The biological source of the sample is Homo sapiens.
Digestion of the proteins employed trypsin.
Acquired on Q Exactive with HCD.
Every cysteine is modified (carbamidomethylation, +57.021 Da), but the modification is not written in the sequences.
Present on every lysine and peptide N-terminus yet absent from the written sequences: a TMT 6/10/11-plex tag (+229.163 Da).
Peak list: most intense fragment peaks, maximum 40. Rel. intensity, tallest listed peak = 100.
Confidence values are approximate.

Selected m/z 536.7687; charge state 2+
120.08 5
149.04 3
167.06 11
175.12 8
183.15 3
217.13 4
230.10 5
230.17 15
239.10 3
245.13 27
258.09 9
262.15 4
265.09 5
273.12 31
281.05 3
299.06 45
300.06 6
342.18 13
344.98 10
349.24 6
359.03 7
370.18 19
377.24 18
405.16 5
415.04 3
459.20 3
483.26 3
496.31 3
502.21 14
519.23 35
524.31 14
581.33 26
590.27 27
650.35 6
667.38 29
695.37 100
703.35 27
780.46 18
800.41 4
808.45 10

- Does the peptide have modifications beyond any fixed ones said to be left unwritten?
  No, none to report.

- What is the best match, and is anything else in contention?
  FFGNLMD
Chance of being right: 0.95

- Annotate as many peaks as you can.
  265.09 = y2 +MD, 377.24 = b1 +F, 524.31 = b2 +F, 581.33 = b3 +G, 695.37 = b4 +N, 808.45 = b5 +L, 349.24 = a1, 496.31 = a2, 667.38 = a4, 780.46 = a5, 120.08 = F immonium, 230.17 = cleaved tag

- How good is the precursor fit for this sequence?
  Calculation gives m/z 536.7704, hence an error of -3.1 ppm.